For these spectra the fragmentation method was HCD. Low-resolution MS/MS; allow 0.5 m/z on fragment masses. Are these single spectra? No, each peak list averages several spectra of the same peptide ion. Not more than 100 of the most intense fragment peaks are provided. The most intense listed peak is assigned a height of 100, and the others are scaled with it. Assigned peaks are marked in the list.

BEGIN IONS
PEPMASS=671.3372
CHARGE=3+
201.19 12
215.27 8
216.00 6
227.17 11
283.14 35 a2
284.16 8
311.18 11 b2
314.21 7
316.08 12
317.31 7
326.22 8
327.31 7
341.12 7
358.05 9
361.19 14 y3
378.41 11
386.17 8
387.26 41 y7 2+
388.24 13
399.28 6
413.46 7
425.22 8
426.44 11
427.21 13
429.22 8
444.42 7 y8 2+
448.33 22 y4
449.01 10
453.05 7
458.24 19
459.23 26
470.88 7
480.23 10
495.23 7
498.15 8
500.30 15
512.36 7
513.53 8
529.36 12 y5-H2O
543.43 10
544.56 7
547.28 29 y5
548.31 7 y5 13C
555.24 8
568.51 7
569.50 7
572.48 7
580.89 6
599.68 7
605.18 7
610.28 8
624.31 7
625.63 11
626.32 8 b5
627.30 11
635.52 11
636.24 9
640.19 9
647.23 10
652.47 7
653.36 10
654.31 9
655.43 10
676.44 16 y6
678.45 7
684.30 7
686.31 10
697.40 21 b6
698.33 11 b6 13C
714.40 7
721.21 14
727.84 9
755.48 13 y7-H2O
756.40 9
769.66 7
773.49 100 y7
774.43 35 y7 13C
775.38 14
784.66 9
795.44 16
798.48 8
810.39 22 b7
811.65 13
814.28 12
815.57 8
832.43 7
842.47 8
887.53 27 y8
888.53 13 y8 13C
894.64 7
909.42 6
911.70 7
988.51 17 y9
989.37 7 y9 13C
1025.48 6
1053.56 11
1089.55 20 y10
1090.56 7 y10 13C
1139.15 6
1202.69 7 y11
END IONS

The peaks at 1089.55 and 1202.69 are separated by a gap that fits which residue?
The spacing comes out at 113.14. That corresponds to leucine or isoleucine (L/I), residue mass 113.08.

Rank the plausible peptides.
YFADEAIITTNPEVSSVR (confidence 0.99)

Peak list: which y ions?
y3, y4, y5, y6, y7, y8, y9, y10 and y11.

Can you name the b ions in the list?
b2, b5, b6 and b7.

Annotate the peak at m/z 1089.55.
m/z 1089.55 is assigned as y10, that is, the last 10 residues (TTNPEVSSVR), charge 1+.

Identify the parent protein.
Septum site-determining protein MinD (minD, P0AEZ3), residues 134 to 151.